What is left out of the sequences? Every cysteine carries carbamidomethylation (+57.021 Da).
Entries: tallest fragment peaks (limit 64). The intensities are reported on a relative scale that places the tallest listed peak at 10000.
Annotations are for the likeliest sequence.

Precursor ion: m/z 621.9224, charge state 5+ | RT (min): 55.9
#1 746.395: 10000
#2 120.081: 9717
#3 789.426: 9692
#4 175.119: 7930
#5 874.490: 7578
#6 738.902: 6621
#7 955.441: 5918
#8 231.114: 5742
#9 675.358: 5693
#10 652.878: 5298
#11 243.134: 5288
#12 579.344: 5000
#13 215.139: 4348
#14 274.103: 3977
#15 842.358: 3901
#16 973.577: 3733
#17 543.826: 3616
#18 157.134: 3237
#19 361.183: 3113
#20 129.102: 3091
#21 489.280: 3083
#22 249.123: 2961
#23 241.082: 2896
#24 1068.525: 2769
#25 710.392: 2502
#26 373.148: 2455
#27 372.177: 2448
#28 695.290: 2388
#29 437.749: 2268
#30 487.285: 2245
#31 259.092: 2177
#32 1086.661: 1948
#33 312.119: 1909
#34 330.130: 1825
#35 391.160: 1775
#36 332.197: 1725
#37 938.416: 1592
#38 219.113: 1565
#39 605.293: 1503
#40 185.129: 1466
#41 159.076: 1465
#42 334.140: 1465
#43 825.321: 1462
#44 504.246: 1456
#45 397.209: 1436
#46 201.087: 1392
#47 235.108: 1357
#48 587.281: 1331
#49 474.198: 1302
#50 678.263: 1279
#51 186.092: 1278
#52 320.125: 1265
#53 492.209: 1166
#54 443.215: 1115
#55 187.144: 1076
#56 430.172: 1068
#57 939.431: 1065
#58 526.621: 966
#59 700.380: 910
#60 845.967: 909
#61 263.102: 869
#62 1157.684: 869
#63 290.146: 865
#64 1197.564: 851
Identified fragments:
175.119  y1 +R
290.146  y2 +D
361.183  y3 +A
489.280  y4 +K
675.358  y5 +W
746.395  y6 +A
874.490  y7 +K
437.749  y7++
487.285  y8++ +V
543.826  y9++ +L
1157.684  y10 +A
579.344  y10++
652.878  y11++ +F
710.392  y12++ +D
738.902  y13++ +G
789.426  y14++ +T
526.621  y14+++
845.967  y15++ +I
391.160  b3 +EFN
373.148  b3-H2O
430.172  b4-H2O
695.290  b6-H2O
842.358  b7-H2O
955.441  b8-H2O
1068.525  b9-H2O
1197.564  b10-H2O
249.123  a2
157.134  int AI-CO
159.076  int TG
185.129  int AI
187.144  int IT-CO
201.087  int EA
215.139  int IT
219.113  int FA
235.108  int DF-CO
241.082  int EE-H2O
243.134  int LE
259.092  int EE
263.102  int DF
274.103  int TGD
312.119  int EEA-H2O
320.125  int GDF
330.130  int EEA
332.197  int FAL
334.140  int DFA
372.177  int LEE
443.215  int LEEA
120.081  imm. F
Peptide matches: {"EFNGQHFILEEAITGDFALVKAWKADR": "99%"}
Modifications: none; Mass error: +1.2 ppm; Matched intensity: 84%; Observed mass: 3104.576 Da

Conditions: The sample under study is from Homo sapiens. Proteolysis was carried out with trypsin. Fragmentation | HCD.